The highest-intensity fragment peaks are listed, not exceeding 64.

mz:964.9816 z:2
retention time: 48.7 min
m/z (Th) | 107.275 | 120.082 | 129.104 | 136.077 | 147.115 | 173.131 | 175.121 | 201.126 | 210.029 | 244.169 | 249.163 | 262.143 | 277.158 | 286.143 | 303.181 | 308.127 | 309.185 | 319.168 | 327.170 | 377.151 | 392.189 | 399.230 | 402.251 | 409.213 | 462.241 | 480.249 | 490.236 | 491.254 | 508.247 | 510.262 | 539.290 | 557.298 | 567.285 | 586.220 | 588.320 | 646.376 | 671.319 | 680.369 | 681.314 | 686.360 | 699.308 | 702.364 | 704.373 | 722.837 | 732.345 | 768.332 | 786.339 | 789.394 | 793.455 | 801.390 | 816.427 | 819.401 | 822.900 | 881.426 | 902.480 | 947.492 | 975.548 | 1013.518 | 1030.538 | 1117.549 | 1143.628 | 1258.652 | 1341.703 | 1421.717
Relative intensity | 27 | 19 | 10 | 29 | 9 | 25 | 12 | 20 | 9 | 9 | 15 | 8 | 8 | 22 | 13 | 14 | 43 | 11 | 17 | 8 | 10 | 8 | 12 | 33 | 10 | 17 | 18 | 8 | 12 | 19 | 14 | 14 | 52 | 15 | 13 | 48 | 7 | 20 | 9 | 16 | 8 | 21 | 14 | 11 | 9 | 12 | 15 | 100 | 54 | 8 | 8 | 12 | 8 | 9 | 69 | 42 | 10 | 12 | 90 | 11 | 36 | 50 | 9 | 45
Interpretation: SLSGYYDIQISNGEVQR
ID confidence: 99%
PTMs: none; Calculated monoisotopic mass: 1927.9276 Da; From protein: Small ribosomal subunit biogenesis GTPase RsgA (rsgA, A0AB35FYI9); Residues: 9-25; Observed mass: 1927.949 Da
What each peak is: {"imm. Y": 136.077, "a2": 173.131, "y1": 175.121, "b2": 201.126, "GEV internal": 286.143, "y2": 303.181, "SGY internal": 308.127, "b4-H2O": 327.170, "YDI internal": 392.189, "y3": 402.251, "a5": 480.249, "b5-H2O": 490.236, "b5": 508.247, "y5": 588.320, "b6": 671.319, "y6": 702.364, "b7-H2O": 768.332, "b7": 786.339, "y7": 789.394, "y8": 902.480, "y9-NH3": 1013.518, "y9": 1030.538, "y10": 1143.628, "y11": 1258.652, "y12": 1421.717}

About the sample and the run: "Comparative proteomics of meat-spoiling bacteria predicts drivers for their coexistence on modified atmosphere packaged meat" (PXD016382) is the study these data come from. Recorded for this sample: material: bacterial cells; medium: meat simulation medium; time: exponential growth phase. Digestion enzyme: trypsin. Precursors were fragmented using HCD; instrument: Q Exactive HF-X.